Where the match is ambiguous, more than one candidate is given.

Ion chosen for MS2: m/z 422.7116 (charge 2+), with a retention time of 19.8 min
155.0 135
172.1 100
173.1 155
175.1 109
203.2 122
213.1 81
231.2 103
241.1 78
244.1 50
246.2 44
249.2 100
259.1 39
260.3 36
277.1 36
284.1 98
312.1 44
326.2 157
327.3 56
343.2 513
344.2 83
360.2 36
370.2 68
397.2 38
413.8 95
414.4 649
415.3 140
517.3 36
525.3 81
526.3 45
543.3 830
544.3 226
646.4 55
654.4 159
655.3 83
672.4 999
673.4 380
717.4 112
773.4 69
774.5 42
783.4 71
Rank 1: ATEEAPAR [confident]
Mods: none; Theoretical neutral mass: 843.4086 Da; Precursor error: +0.0 ppm; Bond coverage: 6 of 7; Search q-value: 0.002
Fragment ions: 175.1 = y1; 246.2 = y2; 343.2 = y3; 543.3 = y5; 672.4 = y6; 773.4 = y7; 173.1 = b2; 326.2 = y3-NH3; 397.2 = y4-NH3; 525.3 = y5-H2O; 654.4 = y6-H2O; 155.0 = b2-H2O; 284.1 = b3-H2O; 413.8 = precursor-H2O(2+); 544.3 = y5 13C; 673.4 = y6 13C; 774.5 = y7 13C

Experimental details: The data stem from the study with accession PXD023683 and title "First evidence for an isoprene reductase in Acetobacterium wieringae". The sample: organism: enrichment culture (Acetobacterium wieringae and Comamonas sp.); material: cells; medium: H2/bicarbonate minimal medium; treatment: isoprene; time: 10 days. Digestion: trypsin. Spectra from Orbitrap Fusion Lumos, fragmentation method HCD. Fragment masses are of low resolution, good to about 0.5 m/z.